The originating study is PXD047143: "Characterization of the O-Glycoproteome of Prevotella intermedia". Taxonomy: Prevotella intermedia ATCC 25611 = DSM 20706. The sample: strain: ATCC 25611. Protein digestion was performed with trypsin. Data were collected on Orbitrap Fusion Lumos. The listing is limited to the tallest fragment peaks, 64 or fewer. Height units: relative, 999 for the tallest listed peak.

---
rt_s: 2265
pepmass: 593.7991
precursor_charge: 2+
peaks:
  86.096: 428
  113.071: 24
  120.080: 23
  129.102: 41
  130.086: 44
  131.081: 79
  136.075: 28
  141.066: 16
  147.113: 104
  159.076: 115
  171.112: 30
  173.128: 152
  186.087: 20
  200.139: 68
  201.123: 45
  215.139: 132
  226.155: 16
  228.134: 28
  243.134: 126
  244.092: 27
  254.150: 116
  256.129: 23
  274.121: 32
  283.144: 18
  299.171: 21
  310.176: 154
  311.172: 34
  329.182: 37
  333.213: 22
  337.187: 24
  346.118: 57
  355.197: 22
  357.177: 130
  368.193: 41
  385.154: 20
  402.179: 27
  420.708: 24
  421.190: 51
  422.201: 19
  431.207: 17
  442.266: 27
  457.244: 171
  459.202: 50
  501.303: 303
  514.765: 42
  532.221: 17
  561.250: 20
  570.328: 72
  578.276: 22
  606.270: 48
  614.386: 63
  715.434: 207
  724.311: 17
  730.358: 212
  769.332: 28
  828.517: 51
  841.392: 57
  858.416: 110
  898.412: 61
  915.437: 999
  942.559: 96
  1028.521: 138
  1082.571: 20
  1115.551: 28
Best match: ASIGQC[+57.0215]LFYK, confident, 99%
Modified residues: carbamidomethylation on C6
Monoisotopic mass: 1185.5852 Da
Precursor mass error: -1.3 ppm
Intensity explained: 68%
Backbone bonds with an ion: 9 of 9
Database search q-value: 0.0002
Measured neutral mass: 1185.584 Da
Cleavage: one end was not made by the enzyme
Fragment assignments:
915.437: y7
86.096: imm L/I
730.358: b7
457.244: b5
310.176: y2
173.128: internal-SI-CO
1028.521: y8
254.150: b3-H2O
159.076: b2
858.416: y6
147.113: y1
131.081: a2
570.328: y4
898.412: y7-NH3
841.392: y6-NH3
346.118: internal-GQC[+57.0215]
421.190: internal-C[+57.0215]LF
459.202: internal-IGQC[+57.0215]
201.123: internal-SI
130.086: y1-NH3
514.765: y8^2
129.102: y1-H2O
329.182: b4
311.172: b4-H2O
274.121: internal-C[+57.0215]L
171.112: internal-IG
1115.551: y9
136.075: imm Y
402.179: internal-QC[+57.0215]L
120.080: imm F
299.171: internal-IGQ
186.087: internal-GQ
141.066: b2-H2O